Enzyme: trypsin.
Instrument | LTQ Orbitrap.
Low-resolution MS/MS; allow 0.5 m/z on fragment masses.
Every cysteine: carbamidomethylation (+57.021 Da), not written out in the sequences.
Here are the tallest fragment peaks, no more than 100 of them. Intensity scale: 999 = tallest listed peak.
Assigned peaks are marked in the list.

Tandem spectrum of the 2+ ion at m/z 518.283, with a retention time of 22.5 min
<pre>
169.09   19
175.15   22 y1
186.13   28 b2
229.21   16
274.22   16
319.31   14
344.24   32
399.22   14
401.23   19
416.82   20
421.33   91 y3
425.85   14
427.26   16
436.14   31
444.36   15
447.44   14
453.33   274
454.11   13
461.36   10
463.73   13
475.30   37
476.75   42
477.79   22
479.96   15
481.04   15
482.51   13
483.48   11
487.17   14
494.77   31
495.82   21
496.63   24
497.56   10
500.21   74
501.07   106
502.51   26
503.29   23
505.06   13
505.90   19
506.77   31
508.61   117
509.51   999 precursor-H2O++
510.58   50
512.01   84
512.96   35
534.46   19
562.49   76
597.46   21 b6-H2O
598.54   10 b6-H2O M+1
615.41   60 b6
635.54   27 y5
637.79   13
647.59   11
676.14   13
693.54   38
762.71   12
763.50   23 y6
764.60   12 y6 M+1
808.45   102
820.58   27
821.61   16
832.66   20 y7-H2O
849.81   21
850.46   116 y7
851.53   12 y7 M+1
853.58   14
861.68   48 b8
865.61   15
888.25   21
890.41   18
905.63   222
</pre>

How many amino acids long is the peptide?
9 residues long.

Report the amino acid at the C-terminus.
Arginine [R].

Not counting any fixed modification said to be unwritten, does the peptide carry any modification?
No, there is none to report.

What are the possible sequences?
GQSQTIFVR
Assignment confidence: 99%
Also possible: none

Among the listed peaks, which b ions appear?
b2, b6 and b8.

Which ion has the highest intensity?
m/z 509.51 corresponds to precursor-H2O++, i.e. the whole peptide after loss of water.

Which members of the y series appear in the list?
y1, y3, y5, y6 and y7.